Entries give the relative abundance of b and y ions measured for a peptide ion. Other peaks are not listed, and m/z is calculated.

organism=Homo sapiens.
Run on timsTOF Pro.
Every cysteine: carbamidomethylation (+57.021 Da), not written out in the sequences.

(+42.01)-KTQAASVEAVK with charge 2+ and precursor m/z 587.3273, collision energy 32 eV
317.218 28 y3
446.261 35 y4
632.361 41 y6
728.394 100 b7
857.436 27 b8
928.473 27 b9
1003.542 29 y10
1027.542 14 b10

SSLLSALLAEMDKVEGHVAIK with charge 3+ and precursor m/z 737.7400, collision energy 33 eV
430.302 31 y4
713.872 41 y13(2+)
826.956 41 y15(2+)
905.990 100 y17(2+)
962.532 47 y18(2+)

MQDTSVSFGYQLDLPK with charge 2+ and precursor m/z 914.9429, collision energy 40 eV
260.106 30 b2
357.250 100 y3
375.133 48 b3
472.277 43 y4
476.181 64 b4
563.213 57 b5
662.281 21 b6
713.419 48 y6
876.483 35 y7
933.504 13 y8
1080.572 46 y9
1167.604 21 y10
1266.673 40 y11
1353.705 36 y12
1357.609 11 b12
1454.753 38 y13
1472.636 11 b13
1569.780 26 y14

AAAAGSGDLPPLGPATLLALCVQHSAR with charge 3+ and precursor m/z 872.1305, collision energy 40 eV
214.119 28 b3
333.188 14 y3
342.177 73 b5
429.206 39 y7(2+)
429.209 28 b6
470.247 42 y4
521.267 30 y9(2+)
598.306 85 y5
601.258 56 b8
634.351 30 y11(2+)
697.374 7 y6
714.342 34 b9
768.919 14 y14(2+)
857.405 24 y7
902.499 27 y17(2+)
951.025 100 y18(2+)
970.489 13 y8
1007.567 24 y19(2+)
1021.531 6 b12
1041.526 7 y9
1065.080 33 y20(2+)
1093.591 32 y21(2+)
1154.610 38 y10
1165.618 44 y23(2+)
1267.694 36 y11
1368.742 31 y12
1536.832 13 y14

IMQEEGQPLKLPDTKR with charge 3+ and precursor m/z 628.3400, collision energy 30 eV
245.132 37 b2
373.190 25 b3
404.262 38 y3
429.264 27 y7(2+)
502.233 14 b4
519.289 32 y4
534.332 100 y9(2+)
616.341 83 y5
626.872 36 y11(2+)
691.394 38 y12(2+)
729.425 30 y6
755.915 6 y13(2+)
816.356 6 b7
819.944 45 y14(2+)
857.520 23 y7
885.464 32 y15(2+)
970.604 18 y8
1026.492 15 b9
1067.657 41 y9
1154.587 22 b10

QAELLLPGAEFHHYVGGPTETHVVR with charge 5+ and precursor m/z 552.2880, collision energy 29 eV
255.661 100 y4(2+)
329.146 38 b3
373.256 35 y3
442.230 44 b4
510.315 57 y4
526.778 78 y10(2+)
555.314 66 b5
611.362 66 y5
668.398 42 b6
726.373 89 y13(2+)
740.405 22 y6
841.453 33 y7
938.505 40 y8
995.527 55 y9
1052.548 21 y10
1151.617 56 y11
1314.680 9 y12

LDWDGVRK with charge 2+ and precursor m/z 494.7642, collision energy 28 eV
415.198 57 b3
459.304 100 y4
530.225 61 b4
574.331 96 y5
760.410 97 y6
875.437 83 y7

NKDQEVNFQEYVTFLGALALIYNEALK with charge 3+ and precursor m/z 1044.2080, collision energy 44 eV
460.277 56 y4
486.231 31 b4
574.320 60 y5
574.340 100 y10(2+)
615.273 42 b5
616.781 31 b10(2+)
698.312 68 b11(2+)
714.342 36 b6
737.383 74 y6
798.370 62 b13(2+)
850.467 42 y7
928.447 48 b15(2+)
956.957 55 b16(2+)
963.551 75 y8
992.476 42 b17(2+)
1034.588 13 y9
1049.018 64 b18(2+)
1084.537 65 b19(2+)
1141.079 36 b20(2+)
1147.672 56 y10
1152.120 31 y20(2+)
1218.709 35 y11
1275.731 12 y12
1395.618 30 b11
1494.686 12 b12
1595.734 29 b13
1636.931 13 y15

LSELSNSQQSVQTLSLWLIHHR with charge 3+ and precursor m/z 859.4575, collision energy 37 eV
330.166 42 b3
443.250 50 b4
449.237 30 y3
562.321 39 y4
644.325 27 b6
675.405 21 y5
702.399 80 y11(2+)
731.357 41 b7
751.933 30 y12(2+)
859.416 40 b8
859.478 81 y14(2+)
861.484 30 y6
923.508 100 y15(2+)
967.024 21 y16(2+)
1024.045 36 y17(2+)
1061.600 18 y8
1067.561 55 y18(2+)
1124.103 37 y19(2+)
1174.684 18 y9
1188.625 71 y20(2+)
1232.141 31 y21(2+)
1403.791 7 y11

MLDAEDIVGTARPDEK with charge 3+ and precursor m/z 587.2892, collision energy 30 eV
245.132 12 b2
276.155 40 y2
360.159 36 b3
391.182 22 y3
431.196 65 b4
437.225 35 y8(2+)
486.759 60 y9(2+)
488.235 27 y4
543.301 30 y10(2+)
600.815 58 y11(2+)
644.336 21 y5
665.336 52 y12(2+)
675.265 26 b6
700.854 25 y13(2+)
715.373 11 y6
758.368 64 y14(2+)
788.349 33 b7
814.910 45 y15(2+)
816.421 39 y7
873.442 100 y8
972.511 69 y9
1085.595 27 y10
1200.622 22 y11
1329.664 18 y12

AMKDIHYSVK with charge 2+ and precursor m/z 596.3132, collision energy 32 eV
446.207 54 b4
496.277 96 y4
633.336 100 y5
696.350 39 b6
746.420 49 y6
859.413 18 b7
861.446 65 y7
989.541 61 y8
1045.514 74 b9

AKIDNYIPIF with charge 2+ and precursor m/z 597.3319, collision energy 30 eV
279.170 66 y2
376.223 39 y3
428.250 8 b4
489.307 100 y4
542.293 32 b5
705.357 58 b6
766.413 43 y6
818.441 23 b7
915.493 26 b8
1028.578 7 b9